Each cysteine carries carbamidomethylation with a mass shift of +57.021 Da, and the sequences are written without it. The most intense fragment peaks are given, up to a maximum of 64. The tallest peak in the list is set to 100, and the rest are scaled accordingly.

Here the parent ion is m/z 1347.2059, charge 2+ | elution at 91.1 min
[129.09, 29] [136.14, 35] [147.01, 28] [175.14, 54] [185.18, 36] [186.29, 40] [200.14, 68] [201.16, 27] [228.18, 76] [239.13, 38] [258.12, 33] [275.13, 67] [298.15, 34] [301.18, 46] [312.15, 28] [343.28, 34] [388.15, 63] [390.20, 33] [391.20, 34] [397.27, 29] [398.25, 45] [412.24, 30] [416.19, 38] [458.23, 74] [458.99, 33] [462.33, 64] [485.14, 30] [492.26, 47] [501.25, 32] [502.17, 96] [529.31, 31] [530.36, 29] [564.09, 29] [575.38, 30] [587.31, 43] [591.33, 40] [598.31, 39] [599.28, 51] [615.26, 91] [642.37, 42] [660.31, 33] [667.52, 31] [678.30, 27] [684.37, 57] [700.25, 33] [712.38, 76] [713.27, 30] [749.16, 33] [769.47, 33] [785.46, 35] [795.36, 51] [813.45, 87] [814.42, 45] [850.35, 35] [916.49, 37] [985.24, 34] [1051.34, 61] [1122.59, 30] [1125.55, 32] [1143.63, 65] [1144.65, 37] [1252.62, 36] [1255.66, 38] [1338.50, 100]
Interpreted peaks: 136.14 = Y immonium | 175.14 = y1 | 185.18 = b2 | 298.15 = b3 | 412.24 = b4 | 458.23 = y3 | 575.38 = b5 | 587.31 = y4 | 712.38 = b6 | 713.27 = b6 M+1 | 785.46 = a7 | 813.45 = b7 | 814.42 = b7 M+1 | 916.49 = y8 | 1122.59 = b10 | 1143.63 = y11 | 1144.65 = y11 M+1 | 1338.50 = parent-H2O^2+
Potential peptides:
1) IAINYHTPVIILSDGAVANGSEPWR: 99%
Calculated mass: 2692.3973 Da; Precursor mass error: -0.0 ppm; Share of listed intensity explained: 31%; Backbone bonds with an ion: 12 of 24; From protein: Pyruvate synthase (MSMEG_4646, A0R171); Protein positions: 398-422; Protein's organism: Mycolicibacterium smegmatis

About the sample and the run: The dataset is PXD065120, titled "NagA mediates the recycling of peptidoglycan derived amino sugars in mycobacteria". Taxon: Mycolicibacterium smegmatis. Conditions of this sample: material: whole cells; medium: Middlebrook 7H9; time: mid-exponential phase (OD600 0.8); genotype: nagA deletion mutant. Digestion enzyme: trypsin. Instrument | Orbitrap Fusion. Fragment m/z values are accurate only to about 0.5.